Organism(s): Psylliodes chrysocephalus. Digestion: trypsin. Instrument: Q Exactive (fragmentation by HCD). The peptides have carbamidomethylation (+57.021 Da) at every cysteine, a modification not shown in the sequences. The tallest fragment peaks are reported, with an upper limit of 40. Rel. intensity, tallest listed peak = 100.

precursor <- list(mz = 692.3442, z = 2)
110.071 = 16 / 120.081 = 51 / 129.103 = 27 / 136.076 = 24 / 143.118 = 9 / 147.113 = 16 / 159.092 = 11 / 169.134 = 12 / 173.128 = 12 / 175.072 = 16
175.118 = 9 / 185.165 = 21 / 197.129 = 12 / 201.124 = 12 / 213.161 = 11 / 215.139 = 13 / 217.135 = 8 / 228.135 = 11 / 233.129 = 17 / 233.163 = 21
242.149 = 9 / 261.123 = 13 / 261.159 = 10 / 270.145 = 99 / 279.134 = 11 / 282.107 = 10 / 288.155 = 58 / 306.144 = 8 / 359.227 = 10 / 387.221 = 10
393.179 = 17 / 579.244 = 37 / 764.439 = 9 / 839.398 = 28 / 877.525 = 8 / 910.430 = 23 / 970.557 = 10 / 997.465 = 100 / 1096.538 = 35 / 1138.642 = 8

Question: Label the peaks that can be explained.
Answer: 147.113 y1 +K; 393.179 y3 +MD; 579.244 y5 +GE; 839.398 y7 +FL; 910.430 y8 +A; 997.465 y9 +S; 1096.538 y10 +V; 175.072 b2 +SS; 288.155 b3 +L; 387.221 b4 +V; 129.103 y1-H2O; 270.145 b3-H2O; 359.227 a4; 173.128 SL-CO internal; 185.165 LV-CO internal; 201.124 SL internal; 213.161 LV internal; 233.163 FL-CO internal; 261.159 FL internal; 306.144 SAF internal; 120.081 imm(F)

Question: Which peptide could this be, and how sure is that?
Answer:
1) SSLVSAFLGEMDK (0.99)

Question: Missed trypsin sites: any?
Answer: None present.